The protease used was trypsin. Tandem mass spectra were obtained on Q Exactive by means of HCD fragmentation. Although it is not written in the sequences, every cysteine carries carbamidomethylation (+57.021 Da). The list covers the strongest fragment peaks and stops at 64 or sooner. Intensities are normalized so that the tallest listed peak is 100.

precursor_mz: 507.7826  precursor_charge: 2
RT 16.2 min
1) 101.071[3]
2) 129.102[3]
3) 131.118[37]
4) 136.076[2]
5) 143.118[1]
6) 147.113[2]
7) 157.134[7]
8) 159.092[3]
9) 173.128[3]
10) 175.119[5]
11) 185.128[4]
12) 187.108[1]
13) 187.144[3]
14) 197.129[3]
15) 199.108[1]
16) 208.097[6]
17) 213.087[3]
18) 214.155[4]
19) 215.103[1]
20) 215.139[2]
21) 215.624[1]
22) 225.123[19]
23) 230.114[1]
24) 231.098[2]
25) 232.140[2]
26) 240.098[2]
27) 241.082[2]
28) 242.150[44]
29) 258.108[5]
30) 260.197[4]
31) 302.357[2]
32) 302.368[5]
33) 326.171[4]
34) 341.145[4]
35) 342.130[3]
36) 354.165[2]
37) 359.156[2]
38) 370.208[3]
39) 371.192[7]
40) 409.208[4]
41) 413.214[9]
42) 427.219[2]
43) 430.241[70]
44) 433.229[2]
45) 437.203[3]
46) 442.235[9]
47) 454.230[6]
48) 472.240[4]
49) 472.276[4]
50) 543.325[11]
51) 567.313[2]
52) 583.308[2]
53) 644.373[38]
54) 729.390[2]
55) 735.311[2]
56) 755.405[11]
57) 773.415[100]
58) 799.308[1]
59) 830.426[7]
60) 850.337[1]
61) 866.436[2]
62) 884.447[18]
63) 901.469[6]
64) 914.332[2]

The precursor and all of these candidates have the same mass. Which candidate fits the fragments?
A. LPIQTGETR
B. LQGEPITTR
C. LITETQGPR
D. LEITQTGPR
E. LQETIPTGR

Candidate E, LQETIPTGR. Ion types: b and y; matched: 2 for A, 4 for B, 2 for C, 4 for D and 11 for E.

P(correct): 0.99
Identified fragments: 101.071 (imm(Q)), 175.119 (y1+), 187.144 (int(TI-CO)), 197.129 (int(TI-H2O)), 199.108 (int(PT)), 213.087 (int(ET-H2O)), 214.155 (a2+), 215.139 (int(TI)), 215.624 (y4++), 225.123 (b2-NH3+), 230.114 (int(QE-CO)), 231.098 (int(ET)), 232.140 (y2+), 240.098 (int(QE-H2O)), 242.150 (b2+), 258.108 (int(QE)), 341.145 (int(QET-H2O)), 354.165 (b3-NH3+), 359.156 (int(QET)), 371.192 (b3+), 413.214 (y4-NH3+), 430.241 (y4+), 442.235 (y8-H2O++), 454.230 (b4-H2O+), 472.240 (b4+), 543.325 (y5+), 567.313 (b5-H2O+), 644.373 (y6+), 755.405 (y7-H2O+), 773.415 (y7+), 884.447 (y8-NH3+), 901.469 (y8+)